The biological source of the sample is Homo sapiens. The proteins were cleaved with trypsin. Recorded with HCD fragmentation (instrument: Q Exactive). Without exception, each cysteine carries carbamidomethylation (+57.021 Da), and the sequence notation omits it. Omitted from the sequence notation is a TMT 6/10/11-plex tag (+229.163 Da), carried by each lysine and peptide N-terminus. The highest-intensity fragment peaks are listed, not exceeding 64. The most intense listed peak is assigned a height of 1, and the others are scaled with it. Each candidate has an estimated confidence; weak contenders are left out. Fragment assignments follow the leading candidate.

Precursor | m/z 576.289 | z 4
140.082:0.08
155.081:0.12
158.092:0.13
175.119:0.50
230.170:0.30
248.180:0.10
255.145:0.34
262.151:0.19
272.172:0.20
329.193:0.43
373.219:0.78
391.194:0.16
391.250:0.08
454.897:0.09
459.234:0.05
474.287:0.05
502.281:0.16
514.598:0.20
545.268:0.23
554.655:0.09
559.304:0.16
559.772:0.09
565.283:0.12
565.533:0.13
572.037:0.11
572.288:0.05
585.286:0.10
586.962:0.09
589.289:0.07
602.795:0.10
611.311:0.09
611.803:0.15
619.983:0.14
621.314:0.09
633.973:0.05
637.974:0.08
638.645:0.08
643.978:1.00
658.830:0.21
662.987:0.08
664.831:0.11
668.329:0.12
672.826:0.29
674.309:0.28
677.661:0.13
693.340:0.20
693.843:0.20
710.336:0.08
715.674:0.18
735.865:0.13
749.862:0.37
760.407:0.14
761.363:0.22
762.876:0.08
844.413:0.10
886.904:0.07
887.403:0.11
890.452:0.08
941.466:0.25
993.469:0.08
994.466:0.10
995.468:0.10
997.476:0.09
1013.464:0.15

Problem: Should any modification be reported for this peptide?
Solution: No.

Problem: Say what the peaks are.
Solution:
155.08 → int. PG
158.09 → y1-NH3
175.12 → y1
230.17 → cleaved tag
255.15 → y2-NH3
272.17 → y2
373.22 → y3
459.23 → b7++
474.29 → a3
502.28 → b3
514.60 → y15+++
545.27 → y5
559.30 → b4
559.77 → b10++
572.04 → precursor-NH3++++
572.29 → precursor-NH3++++ iso1
621.31 → y12++
643.98 → b18+++
664.83 → y13++
672.83 → b12-NH3++
674.31 → y6
677.66 → b19+++
693.34 → y14++
693.84 → y14++ iso1
749.86 → b14-NH3++
761.36 → b6
762.88 → y15-NH3++
844.41 → y8
941.47 → y9
993.47 → y20++

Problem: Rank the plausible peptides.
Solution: SGQGSDRGSGSRPGIEGDTPR
Probability: 99%

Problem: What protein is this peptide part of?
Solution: Isoform LCRMP-4 of Dihydropyrimidinase-related protein 3 (DPYSL3, Q14195-2), residues 67 to 87.

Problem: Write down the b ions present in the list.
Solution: b3, b4, b6, b7, b10, b18 and b19.